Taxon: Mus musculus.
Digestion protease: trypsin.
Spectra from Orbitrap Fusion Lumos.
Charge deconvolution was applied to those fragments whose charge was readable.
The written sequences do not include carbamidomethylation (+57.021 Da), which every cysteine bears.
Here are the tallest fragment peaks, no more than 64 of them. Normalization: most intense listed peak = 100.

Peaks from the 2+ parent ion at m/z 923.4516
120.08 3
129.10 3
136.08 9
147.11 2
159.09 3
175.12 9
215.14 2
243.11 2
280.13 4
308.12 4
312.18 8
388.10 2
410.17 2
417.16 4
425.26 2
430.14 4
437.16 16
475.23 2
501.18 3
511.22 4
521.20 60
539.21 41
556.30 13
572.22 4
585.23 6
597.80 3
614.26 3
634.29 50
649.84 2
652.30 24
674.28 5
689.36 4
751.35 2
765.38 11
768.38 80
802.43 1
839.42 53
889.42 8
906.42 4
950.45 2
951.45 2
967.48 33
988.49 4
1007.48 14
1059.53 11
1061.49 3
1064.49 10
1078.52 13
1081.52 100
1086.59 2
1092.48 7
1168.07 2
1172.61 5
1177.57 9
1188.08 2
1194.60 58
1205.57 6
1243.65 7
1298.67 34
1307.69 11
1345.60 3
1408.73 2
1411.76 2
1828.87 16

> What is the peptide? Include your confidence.
#1 (pyro)-QYYTLLNQAPDMLHR (99%)

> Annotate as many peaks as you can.
175.12 → y1
312.18 → y2
425.26 → y3
556.30 → y4
768.38 → y6
839.42 → y7
967.48 → y8
1081.52 → y9
1194.60 → y10
597.80 → y10^2
1307.69 → y11
1408.73 → y12
539.21 → b4
652.30 → b5
765.38 → b6
1007.48 → b8
1078.52 → b9
751.35 → y6-17
950.45 → y8-17
1064.49 → y9-17
1177.57 → y10-17
521.20 → b4-18
634.29 → b5-18
1061.49 → b9-17
410.17 → a3
511.22 → a4
215.14 → internal-TL
243.11 → internal-NQ
136.08 → Imm-Y

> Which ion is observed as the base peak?
Ion: y9. m/z: 1081.52. Corresponds to the last 9 residues (NQAPDMLHR), charge 1+.

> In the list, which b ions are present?
b4, b5, b6, b8 and b9.

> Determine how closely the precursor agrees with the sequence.
Error in ppm: +0.4 (calculated m/z 923.4513).